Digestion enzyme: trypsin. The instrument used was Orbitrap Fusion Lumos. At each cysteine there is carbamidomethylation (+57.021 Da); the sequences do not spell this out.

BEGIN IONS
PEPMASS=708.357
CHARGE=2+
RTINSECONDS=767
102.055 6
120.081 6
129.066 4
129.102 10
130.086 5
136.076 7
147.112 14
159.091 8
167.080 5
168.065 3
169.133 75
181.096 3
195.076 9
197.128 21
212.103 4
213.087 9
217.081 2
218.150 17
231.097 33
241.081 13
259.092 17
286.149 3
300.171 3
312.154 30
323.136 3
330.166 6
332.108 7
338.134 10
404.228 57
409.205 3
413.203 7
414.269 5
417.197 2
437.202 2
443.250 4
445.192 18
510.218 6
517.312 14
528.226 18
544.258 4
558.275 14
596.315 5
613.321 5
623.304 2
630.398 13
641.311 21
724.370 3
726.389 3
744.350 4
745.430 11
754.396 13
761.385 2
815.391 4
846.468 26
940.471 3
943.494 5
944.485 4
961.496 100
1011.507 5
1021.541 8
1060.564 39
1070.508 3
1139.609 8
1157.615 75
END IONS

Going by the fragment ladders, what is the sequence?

The precursor sits at m/z 708.357 with charge 2+, so the neutral mass is 1414.699 Da.

y fragments, read from the C-terminus, starting with one water and one proton (19.018):
y1 147.112: +128.094 = K
y2 218.150: +71.038 = A
y3 404.228: +186.078 = W
y4 517.312: +113.084 = L/I
y5 630.398: +113.086 = L/I
y7 846.468: +216.070 = a gap that may be D + T, or E + S (this step gives no order)
y8 961.496: +115.028 = D
y9 1060.564: +99.068 = V
y10 1157.615: +97.051 = P
What remains between the final y ion and the whole peptide (MH+)? 258.09 = a gap consistent with E + E

What the steps support is <gap 258.09>PVD<gap 216.070>LLWAK; they leave the rest open. Read L as L or I.

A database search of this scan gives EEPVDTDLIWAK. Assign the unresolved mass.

258.09 = EE (calculated 258.085)
216.070 = TD (calculated 216.075)
Peptide mass: 1414.698 Da (calculated).

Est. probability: 0.99
Interpreted peaks:
y(8): 961.496
y(10): 1157.615
int(PV-CO): 169.133
y(3): 404.228
y(9): 1060.564
a(2): 231.097
int(PVD): 312.154
y(7): 846.468
int(PV): 197.128
int(PVDTDL): 641.311
int(DTDL): 445.192
int(PVDTD): 528.226
y(2): 218.150
b(2): 259.092
y(1): 147.112
y(4): 517.312
b(2)-H2O: 241.081
y(5): 630.398
y(1)-H2O: 129.102
b(3)-H2O: 338.134
imm(W): 159.091
y(10)-H2O: 1139.609
int(DTD): 332.108
int(PVDT): 413.203
a(1): 102.055
int(TDL): 330.166
y(1)-NH3: 130.086
y(8)-H2O: 943.494
int(TDLI): 443.250
int(IW): 300.171
b(4)-H2O: 437.202
int(DT): 217.081